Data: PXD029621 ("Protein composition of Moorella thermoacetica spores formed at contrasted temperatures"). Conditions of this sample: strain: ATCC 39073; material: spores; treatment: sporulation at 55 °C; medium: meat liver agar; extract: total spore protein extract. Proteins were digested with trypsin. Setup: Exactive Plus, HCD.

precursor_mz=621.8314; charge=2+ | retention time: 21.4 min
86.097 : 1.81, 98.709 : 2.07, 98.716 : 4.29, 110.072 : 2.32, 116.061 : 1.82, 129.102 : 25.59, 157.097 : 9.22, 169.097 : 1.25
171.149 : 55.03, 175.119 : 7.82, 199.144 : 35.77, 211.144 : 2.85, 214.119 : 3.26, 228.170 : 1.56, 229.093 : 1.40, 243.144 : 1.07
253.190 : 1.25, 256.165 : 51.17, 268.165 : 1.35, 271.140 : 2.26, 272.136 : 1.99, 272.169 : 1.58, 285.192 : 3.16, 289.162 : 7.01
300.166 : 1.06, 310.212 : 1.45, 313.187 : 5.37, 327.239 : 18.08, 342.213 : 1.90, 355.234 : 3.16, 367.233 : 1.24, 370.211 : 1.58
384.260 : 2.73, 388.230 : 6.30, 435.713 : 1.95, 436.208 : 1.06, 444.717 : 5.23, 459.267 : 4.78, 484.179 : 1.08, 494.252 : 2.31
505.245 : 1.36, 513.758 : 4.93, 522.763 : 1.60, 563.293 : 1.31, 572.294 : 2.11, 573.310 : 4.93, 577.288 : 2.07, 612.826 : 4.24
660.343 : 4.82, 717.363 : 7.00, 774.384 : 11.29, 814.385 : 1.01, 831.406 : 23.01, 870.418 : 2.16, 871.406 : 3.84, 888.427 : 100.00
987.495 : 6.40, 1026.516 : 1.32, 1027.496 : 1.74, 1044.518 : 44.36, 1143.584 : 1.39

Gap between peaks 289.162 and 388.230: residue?
A gap of 99.068 fits valine (V), residue mass 99.068.

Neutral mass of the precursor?
Subtract 1.00728 from the m/z and multiply the result by 2: 1241.648 Da.

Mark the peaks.
y1	175.119
y2	289.162
y3	388.230
y4	459.267
y5	573.310
y6	660.343
y7	717.363
y8	774.384
y9	831.406
y10	888.427
y10(2+)	444.717
y11	987.495
y11(2+)	494.252
y12	1044.518
y12(2+)	522.763
y13	1143.584
y13(2+)	572.294
b2	199.144
b3	256.165
b4	355.234
y2-NH3	272.136
y9-NH3	814.385
y10-H2O	870.418
y10-NH3	871.406
y10-H2O(2+)	435.713
y10-NH3(2+)	436.208
y12-H2O	1026.516
y12-NH3	1027.496
y12-H2O(2+)	513.758
y13-H2O(2+)	563.293
a2	171.149
a3	228.170
a4	327.239
parent-H2O(2+)	612.826
int VG-CO	129.102
int VG	157.097
int VN	214.119
int GGGG	229.093
int GVGG	271.140
int VGVG	313.187

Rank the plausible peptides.
VVGVGGGGSNAVNR
Conf.: very strong

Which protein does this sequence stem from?
Cell division protein FtsZ (ftsZ, Q2RK72), residues 17 to 30 (shared; other genes: 1).